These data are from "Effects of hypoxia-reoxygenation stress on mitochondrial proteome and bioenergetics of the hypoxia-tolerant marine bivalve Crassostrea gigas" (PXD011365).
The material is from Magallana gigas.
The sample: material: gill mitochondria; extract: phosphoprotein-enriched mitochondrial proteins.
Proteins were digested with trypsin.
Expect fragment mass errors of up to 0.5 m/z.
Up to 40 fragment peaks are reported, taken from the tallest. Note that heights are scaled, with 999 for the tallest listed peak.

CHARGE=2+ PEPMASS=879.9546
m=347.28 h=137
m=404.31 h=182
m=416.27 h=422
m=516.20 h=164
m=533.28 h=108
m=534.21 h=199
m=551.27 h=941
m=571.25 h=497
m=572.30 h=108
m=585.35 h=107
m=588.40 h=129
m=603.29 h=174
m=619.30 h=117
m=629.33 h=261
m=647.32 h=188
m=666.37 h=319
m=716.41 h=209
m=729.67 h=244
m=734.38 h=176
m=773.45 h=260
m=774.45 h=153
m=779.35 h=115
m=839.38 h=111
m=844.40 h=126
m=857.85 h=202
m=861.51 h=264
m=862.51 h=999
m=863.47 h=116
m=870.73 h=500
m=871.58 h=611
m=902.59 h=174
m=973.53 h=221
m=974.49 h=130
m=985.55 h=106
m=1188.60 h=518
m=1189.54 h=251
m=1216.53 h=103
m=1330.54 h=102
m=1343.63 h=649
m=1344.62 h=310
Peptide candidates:
#1 RVAEDITTVNEDIGAR	highly likely
#2 LSVQNNEAEGQIQSLK selected as M+1	less likely
Another sequence also explains some of the peaks.
Mods: none
Molecular formula: C72H123N23O28
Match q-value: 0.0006
Observed mass: 1757.895 Da
Order taken from the database: R1-D5, I6-V9, N10-D12, I13-R16
Assigned peaks (first sequence):
m=347.28 h=137 [?]
m=404.31 h=182 [?]
m=416.27 h=422 [y4]
m=516.20 h=164 [?]
m=533.28 h=108 [?]
m=534.21 h=199 [?]
m=551.27 h=941 [?]
m=571.25 h=497 [b5]
m=572.30 h=108 [b5 M+1]
m=585.35 h=107 [?]
m=588.40 h=129 [?]
m=603.29 h=174 [?]
m=619.30 h=117 [?]
m=629.33 h=261 [?]
m=647.32 h=188 [?]
m=666.37 h=319 [b6-H2O]
m=716.41 h=209 [?]
m=729.67 h=244 [?]
m=734.38 h=176 [?]
m=773.45 h=260 [?]
m=774.45 h=153 [?]
m=779.35 h=115 [?]
m=839.38 h=111 [?]
m=844.40 h=126 [?]
m=857.85 h=202 [?]
m=861.51 h=264 [?]
m=862.51 h=999 [?]
m=863.47 h=116 [?]
m=870.73 h=500 [p-H2O 2+]
m=871.58 h=611 [?]
m=902.59 h=174 [?]
m=973.53 h=221 [?]
m=974.49 h=130 [?]
m=985.55 h=106 [b9]
m=1188.60 h=518 [y11]
m=1189.54 h=251 [y11 M+1]
m=1216.53 h=103 [?]
m=1330.54 h=102 [?]
m=1343.63 h=649 [b12]
m=1344.62 h=310 [b12 M+1]